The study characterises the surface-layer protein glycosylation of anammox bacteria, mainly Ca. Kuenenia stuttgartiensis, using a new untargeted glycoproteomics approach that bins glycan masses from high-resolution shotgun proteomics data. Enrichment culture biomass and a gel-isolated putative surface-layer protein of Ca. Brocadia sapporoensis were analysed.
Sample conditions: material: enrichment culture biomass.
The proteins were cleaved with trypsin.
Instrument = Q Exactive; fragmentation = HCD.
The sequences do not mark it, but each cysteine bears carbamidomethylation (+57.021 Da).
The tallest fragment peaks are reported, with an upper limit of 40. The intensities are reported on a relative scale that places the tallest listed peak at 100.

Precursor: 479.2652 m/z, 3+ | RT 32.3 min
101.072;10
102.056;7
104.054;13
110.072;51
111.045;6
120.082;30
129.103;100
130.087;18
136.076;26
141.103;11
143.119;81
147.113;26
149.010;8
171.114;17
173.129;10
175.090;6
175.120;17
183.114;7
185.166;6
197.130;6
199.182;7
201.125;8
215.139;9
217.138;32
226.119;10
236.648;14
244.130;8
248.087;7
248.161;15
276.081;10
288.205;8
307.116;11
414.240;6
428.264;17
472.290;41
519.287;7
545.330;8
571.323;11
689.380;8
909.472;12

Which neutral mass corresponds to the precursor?
1434.774 Da [(m/z − 1.00728) × 3].

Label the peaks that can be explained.
y1 +K at 147.113 | y2 +T at 248.161 | y5 +PTV at 545.330 | y7 +GS at 689.380 | y9 +GY at 909.472 | y10(2+) +K at 519.287 | b2 +AV at 171.114 | y1-H2O at 129.103 | y1-NH3 at 130.087 | a2 at 143.119 | imm Y at 136.076

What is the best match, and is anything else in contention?
1. AVLDKGYGSPTVTK (confidence 0.99)

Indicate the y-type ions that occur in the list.
y1, y2, y5, y7, y9 and y10.

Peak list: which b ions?
b2.

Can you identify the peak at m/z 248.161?
At m/z 248.161: y2, corresponding to the last 2 residues (TK), charge 1+.

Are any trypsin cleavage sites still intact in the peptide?
Yes, 1: after K5.